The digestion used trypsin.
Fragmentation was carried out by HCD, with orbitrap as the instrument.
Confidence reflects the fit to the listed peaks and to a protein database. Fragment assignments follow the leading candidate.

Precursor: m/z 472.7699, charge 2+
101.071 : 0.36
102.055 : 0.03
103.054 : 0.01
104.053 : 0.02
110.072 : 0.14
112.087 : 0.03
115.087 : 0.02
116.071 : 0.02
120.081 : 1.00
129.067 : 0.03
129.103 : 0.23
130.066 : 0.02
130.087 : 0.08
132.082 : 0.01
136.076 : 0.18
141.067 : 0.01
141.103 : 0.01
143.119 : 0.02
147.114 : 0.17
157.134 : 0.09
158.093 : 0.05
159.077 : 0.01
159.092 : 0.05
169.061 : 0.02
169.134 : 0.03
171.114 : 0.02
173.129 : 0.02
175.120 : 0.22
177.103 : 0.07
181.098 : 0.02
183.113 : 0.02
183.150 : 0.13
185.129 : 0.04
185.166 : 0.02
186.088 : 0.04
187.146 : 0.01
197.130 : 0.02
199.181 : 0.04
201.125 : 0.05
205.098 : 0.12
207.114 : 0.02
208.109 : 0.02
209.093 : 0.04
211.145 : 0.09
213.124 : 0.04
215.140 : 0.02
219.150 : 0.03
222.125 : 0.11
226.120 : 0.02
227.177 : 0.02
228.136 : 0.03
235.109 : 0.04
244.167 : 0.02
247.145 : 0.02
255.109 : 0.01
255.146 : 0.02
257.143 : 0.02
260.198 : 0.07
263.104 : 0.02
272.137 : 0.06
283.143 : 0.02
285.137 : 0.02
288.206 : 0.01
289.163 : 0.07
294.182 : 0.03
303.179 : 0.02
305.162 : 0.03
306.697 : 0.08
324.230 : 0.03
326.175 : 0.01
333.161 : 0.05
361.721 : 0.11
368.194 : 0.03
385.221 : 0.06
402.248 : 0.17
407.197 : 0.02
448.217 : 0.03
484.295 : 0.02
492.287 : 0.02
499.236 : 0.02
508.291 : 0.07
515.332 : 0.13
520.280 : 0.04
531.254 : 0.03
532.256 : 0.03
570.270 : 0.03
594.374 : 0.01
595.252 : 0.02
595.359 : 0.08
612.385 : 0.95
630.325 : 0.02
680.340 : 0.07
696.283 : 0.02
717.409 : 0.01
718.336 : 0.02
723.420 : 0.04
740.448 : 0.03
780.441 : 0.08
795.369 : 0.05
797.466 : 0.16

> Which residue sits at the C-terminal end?
It is arginine (R).

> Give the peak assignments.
{"y1": 175.120, "y2": 289.163, "y3": 402.248, "y4": 515.332, "y5": 612.385, "y5^2+": 306.697, "y6": 740.448, "y7": 797.466, "b2": 205.098, "b3": 333.161, "y1-NH3": 158.093, "y2-NH3": 272.137, "y3-NH3": 385.221, "y5-NH3": 595.359, "y6-NH3": 723.420, "y7-NH3": 780.441, "a2": 177.103, "a3": 305.162, "internal-PI-CO": 183.150, "internal-GQ": 186.088, "internal-IL-CO": 199.181, "internal-PI": 211.145, "internal-QP": 226.120, "internal-IL": 227.177, "internal-LN": 228.136, "internal-GQP": 283.143, "internal-PIL": 324.230, "imm Q": 101.071, "imm R-NH3": 112.087, "imm F": 120.081}

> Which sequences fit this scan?
FGQPILNR (prob. 99%)

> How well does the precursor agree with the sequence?
The theoretical m/z is 472.7693, which gives an error of +1.4 ppm.

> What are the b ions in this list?
b2 and b3.

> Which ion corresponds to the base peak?
At m/z 120.081 the ion is imm F, which denotes the immonium ion of phenylalanine.

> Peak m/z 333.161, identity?
The peak at m/z 333.161 is b3: the first 3 residues (FGQ), charge 1+.